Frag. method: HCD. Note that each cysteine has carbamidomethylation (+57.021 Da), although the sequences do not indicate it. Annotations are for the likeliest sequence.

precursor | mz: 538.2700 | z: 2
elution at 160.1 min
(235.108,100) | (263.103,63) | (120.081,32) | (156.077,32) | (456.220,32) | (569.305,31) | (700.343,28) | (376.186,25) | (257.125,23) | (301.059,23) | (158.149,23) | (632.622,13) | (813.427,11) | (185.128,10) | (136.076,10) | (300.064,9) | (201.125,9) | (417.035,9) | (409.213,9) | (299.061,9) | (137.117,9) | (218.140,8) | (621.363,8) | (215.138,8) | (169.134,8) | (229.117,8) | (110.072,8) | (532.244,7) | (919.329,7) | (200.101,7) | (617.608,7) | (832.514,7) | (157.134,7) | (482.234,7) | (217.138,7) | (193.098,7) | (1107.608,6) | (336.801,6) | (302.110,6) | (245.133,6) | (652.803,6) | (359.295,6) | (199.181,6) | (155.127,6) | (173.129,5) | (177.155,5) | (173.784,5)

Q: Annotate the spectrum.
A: 156.08 y1 | 257.13 y2 | 456.22 y4 | 569.31 y5 | 700.34 y6 | 813.43 y7 | 263.10 b2 | 376.19 b3 | 235.11 a2 | 157.13 int LA-CO | 185.13 int LA | 200.10 int AQ | 217.14 int LM-CO | 245.13 int LM | 110.07 H immonium | 120.08 F immonium

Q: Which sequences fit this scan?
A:
1. DFLMLAQTH (very strong, 99%)

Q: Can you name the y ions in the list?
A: y1, y2, y4, y5, y6 and y7.

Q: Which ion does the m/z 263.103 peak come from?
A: mz=263.103; ion=b2; description=the first 2 residues (DF), charge 1+